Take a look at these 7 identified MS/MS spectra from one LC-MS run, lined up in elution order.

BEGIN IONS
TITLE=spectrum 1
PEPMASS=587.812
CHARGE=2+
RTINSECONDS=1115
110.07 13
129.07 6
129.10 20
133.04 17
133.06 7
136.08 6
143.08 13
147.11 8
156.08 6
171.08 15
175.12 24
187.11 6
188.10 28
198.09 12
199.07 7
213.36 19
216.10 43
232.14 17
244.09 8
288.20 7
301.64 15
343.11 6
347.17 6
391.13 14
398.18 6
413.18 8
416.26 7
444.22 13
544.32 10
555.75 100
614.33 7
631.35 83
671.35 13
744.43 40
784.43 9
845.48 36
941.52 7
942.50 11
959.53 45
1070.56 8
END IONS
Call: NTNTISQQLR
Est. probability: 99%
Bonds covered: 8 of 9
Order not shown by the fragments: N1-T2
Annotation: 175.12 -> y(1)+ | 188.10 -> a(2)+ | 198.09 -> b(2)-H2O+ | 199.07 -> b(2)-NH3+ | 216.10 -> b(2)+ | 288.20 -> y(2)+ | 413.18 -> b(4)-H2O+ | 416.26 -> y(3)+ | 544.32 -> y(4)+ | 614.33 -> y(5)-NH3+ | 631.35 -> y(5)+ | 744.43 -> y(6)+ | 845.48 -> y(7)+ | 941.52 -> y(8)-H2O+ | 942.50 -> y(8)-NH3+ | 959.53 -> y(8)+

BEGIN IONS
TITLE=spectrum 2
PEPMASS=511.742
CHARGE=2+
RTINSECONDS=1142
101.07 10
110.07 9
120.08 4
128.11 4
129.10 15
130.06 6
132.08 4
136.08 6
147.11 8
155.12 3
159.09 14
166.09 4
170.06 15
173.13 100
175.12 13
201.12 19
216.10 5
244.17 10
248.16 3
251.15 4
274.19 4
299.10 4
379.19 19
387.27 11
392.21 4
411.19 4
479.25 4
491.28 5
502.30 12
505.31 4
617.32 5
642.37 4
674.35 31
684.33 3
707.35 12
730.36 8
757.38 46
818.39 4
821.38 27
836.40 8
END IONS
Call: WETDVSGTK
Est. probability: 90%
Bonds covered: 6 of 8
Order not shown by the fragments: T3-D4, S6-G7
Annotation: 129.10 -> y(1)-H2O+ | 147.11 -> y(1)+ | 159.09 -> immonium W | 248.16 -> y(2)+ | 392.21 -> y(4)+ | 491.28 -> y(5)+ | 707.35 -> y(7)+ | 818.39 -> y(8)-H2O+ | 836.40 -> y(8)+

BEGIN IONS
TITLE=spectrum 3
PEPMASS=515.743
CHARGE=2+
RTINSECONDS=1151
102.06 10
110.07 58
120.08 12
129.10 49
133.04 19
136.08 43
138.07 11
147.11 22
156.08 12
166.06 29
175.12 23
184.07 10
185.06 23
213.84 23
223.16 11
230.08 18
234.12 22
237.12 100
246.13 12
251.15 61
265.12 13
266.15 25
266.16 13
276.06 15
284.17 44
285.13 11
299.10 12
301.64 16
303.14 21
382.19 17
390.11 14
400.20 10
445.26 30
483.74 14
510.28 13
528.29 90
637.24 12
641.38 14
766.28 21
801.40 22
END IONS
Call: NDC[Carbamidomethyl]IPFHK
Est. probability: 99%
Bonds covered: 5 of 7
Order not shown by the fragments: N1-D2, P5-F6
Annotation: 110.07 -> immonium H | 120.08 -> immonium F | 129.10 -> y(1)-H2O+ | 133.04 -> immonium C(cam) | 147.11 -> y(1)+ | 230.08 -> b(2)+ | 266.16 -> y(2)-H2O+ | 284.17 -> y(2)+ | 382.19 -> int. PFH | 390.11 -> b(3)+ | 510.28 -> y(4)-H2O+ | 528.29 -> y(4)+ | 641.38 -> y(5)+ | 801.40 -> y(6)+

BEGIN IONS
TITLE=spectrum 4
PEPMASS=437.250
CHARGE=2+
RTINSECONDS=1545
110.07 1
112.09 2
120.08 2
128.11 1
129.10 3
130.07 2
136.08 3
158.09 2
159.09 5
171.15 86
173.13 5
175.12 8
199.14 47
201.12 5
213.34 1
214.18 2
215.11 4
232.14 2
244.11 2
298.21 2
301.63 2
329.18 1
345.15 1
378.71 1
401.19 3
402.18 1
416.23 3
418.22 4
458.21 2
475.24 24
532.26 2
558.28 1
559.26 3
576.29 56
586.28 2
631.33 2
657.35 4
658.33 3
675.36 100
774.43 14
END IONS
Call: VVVTGWGR
Est. probability: 99%
Bonds covered: 7 of 7
Order not shown by the fragments: none
Annotation: 112.09 -> immonium R-NH3 | 158.09 -> y(1)-NH3+ | 159.09 -> immonium W | 171.15 -> a(2)+ | 173.13 -> int. VT-CO | 175.12 -> y(1)+ | 199.14 -> b(2)+ | 201.12 -> int. VT | 215.11 -> y(2)-NH3+ | 232.14 -> y(2)+ | 244.11 -> int. GW | 298.21 -> b(3)+ | 329.18 -> y(6)-H2O++ | 345.15 -> int. TGW | 378.71 -> y(7)-H2O++ | 401.19 -> y(3)-NH3+ | 402.18 -> int. TGWG | 418.22 -> y(3)+ | 458.21 -> y(4)-NH3+ | 475.24 -> y(4)+ | 558.28 -> y(5)-H2O+ | 559.26 -> y(5)-NH3+ | 576.29 -> y(5)+ | 657.35 -> y(6)-H2O+ | 658.33 -> y(6)-NH3+ | 675.36 -> y(6)+ | 774.43 -> y(7)+

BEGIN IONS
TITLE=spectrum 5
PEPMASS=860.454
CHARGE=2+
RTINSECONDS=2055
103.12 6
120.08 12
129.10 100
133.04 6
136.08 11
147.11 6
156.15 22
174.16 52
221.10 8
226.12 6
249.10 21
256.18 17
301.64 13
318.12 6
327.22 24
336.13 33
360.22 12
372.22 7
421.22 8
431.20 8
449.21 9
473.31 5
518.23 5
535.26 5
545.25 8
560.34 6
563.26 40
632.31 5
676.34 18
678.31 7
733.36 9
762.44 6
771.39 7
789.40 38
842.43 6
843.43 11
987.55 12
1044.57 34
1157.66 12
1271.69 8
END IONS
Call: [Gln->pyro-Glu]-QHSLNLGPQTTSINVK
Est. probability: 99%
Bonds covered: 11 of 15
Order not shown by the fragments: Q1-H2, P8-Q9, N14-V15
Annotation: 129.10 -> y(1)-H2O+ | 147.11 -> y(1)+ | 221.10 -> a(2)+ | 226.12 -> int. PQ | 249.10 -> b(2)+ | 318.12 -> b(3)-H2O+ | 336.13 -> b(3)+ | 360.22 -> y(3)+ | 421.22 -> a(4)+ | 431.20 -> b(4)-H2O+ | 449.21 -> b(4)+ | 473.31 -> y(4)+ | 535.26 -> a(5)+ | 545.25 -> b(5)-H2O+ | 560.34 -> y(5)+ | 563.26 -> b(5)+ | 676.34 -> b(6)+ | 733.36 -> b(7)+ | 762.44 -> y(7)+ | 987.55 -> y(9)+ | 1044.57 -> y(10)+ | 1157.66 -> y(11)+ | 1271.69 -> y(12)+

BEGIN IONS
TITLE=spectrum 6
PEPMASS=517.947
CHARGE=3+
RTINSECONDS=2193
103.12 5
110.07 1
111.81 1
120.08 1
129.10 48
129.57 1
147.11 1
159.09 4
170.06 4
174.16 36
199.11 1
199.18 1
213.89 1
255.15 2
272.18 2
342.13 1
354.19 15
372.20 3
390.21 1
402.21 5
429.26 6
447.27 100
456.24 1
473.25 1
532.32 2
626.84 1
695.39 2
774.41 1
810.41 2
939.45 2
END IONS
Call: WLILDHNQLTNGK
Est. probability: 90%
Bonds covered: 4 of 12
Order not shown by the fragments: W1-L2, I3-D5, N7-G12
Annotation: 110.07 -> immonium H | 129.10 -> y(1)-H2O+ | 147.11 -> y(1)+ | 159.09 -> immonium W | 272.18 -> a(2)+ | 456.24 -> y(8)++ | 626.84 -> y(11)++ | 774.41 -> y(7)+

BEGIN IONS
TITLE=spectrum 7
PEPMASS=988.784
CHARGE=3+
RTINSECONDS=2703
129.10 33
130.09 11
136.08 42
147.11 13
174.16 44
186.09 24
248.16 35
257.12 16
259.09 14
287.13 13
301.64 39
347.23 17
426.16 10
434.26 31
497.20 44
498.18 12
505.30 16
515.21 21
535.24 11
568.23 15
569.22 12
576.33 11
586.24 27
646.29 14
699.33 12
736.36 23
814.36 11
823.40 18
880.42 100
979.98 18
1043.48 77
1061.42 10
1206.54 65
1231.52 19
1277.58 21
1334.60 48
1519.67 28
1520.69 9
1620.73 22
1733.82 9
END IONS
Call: EEANAALDSC[Carbamidomethyl]VALTGQGAYYGSC[Carbamidomethyl]AASVTK
Est. probability: 99%
Bonds covered: 22 of 28
Order not shown by the fragments: A3-A5, S9-C10, V11-A12, G15-Q16
Annotation: 129.10 -> y(1)-H2O+ | 130.09 -> y(1)-NH3+ | 136.08 -> immonium Y | 147.11 -> y(1)+ | 186.09 -> int. AN | 248.16 -> y(2)+ | 257.12 -> int. ANA | 259.09 -> b(2)+ | 287.13 -> int. TGQ | 347.23 -> y(3)+ | 426.16 -> b(4)-H2O+ | 434.26 -> y(4)+ | 497.20 -> b(5)-H2O+ | 498.18 -> b(5)-NH3+ | 505.30 -> y(5)+ | 515.21 -> b(5)+ | 568.23 -> b(6)-H2O+ | 569.22 -> b(6)-NH3+ | 576.33 -> y(6)+ | 586.24 -> b(6)+ | 699.33 -> b(7)+ | 736.36 -> y(7)+ | 814.36 -> b(8)+ | 823.40 -> y(8)+ | 880.42 -> y(9)+ | 1043.48 -> y(10)+ | 1061.42 -> b(10)+ | 1206.54 -> y(11)+ | 1231.52 -> b(12)+ | 1277.58 -> y(12)+ | 1334.60 -> y(13)+ | 1519.67 -> y(15)+ | 1620.73 -> y(16)+ | 1733.82 -> y(17)+

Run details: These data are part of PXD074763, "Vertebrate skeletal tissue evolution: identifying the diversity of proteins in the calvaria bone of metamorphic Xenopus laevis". The analysed material came from Xenopus laevis. The study characterises the protein composition of calvaria (frontoparietal) bone from metamorphic Xenopus laevis tadpoles, to compare variation between sister proteins produced by gene duplication. Bone matrix proteins were extracted sequentially with guanidine (E1) and then EDTA (E2) and analysed by shotgun proteomics. Conditions of this sample: material: calvaria bone (frontoparietal); time: stage NF60 (metamorphic tadpole). Digestion: trypsin. Spectra were acquired by HCD fragmentation; the instrument was Q Exactive HF-X.